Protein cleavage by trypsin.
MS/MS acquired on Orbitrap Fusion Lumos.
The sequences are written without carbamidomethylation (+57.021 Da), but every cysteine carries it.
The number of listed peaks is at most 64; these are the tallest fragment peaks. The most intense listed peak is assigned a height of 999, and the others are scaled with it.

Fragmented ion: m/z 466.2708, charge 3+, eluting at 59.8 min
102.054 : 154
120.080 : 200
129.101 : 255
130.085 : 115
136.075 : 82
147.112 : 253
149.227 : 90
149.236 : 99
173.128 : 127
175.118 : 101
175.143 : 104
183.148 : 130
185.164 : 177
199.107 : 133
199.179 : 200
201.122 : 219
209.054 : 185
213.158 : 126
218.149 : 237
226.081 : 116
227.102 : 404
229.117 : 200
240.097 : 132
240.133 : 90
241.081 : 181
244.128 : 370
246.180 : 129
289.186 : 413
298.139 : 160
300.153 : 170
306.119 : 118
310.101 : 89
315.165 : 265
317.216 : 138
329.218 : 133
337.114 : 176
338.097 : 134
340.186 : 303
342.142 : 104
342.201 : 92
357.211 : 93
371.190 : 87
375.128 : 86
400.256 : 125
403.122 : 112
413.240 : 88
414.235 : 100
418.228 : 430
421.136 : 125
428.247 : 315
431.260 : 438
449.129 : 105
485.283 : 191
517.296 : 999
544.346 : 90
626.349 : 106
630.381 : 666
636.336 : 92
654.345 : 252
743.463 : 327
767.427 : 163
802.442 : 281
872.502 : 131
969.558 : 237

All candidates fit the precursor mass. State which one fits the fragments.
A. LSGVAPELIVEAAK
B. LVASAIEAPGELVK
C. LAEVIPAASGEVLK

Option A, LSGVAPELIVEAAK.

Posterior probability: 99%
Fragment matches: 102.05 = imm E, 129.10 = y1-H2O, 130.09 = y1-NH3, 147.11 = y1, 173.13 = a2, 185.16 = internal-IV-CO, 199.11 = internal-PE-CO, 201.12 = b2, 213.16 = internal-IV, 218.15 = y2, 227.10 = internal-PE, 229.12 = internal-VE, 240.13 = b3-H2O, 244.13 = internal-SGV, 289.19 = y3, 298.14 = internal-APE, 300.15 = internal-VEA, 315.17 = internal-SGVA, 329.22 = a4, 340.19 = internal-PEL, 342.20 = internal-IVE, 357.21 = b4, 371.19 = internal-VEAA, 400.26 = a5, 413.24 = internal-IVEA, 418.23 = y4, 428.25 = b5, 485.28 = y9++, 517.30 = y5, 626.35 = a7, 630.38 = y6, 636.34 = b7-H2O, 654.35 = b7, 743.46 = y7, 767.43 = b8, 872.50 = y8, 969.56 = y9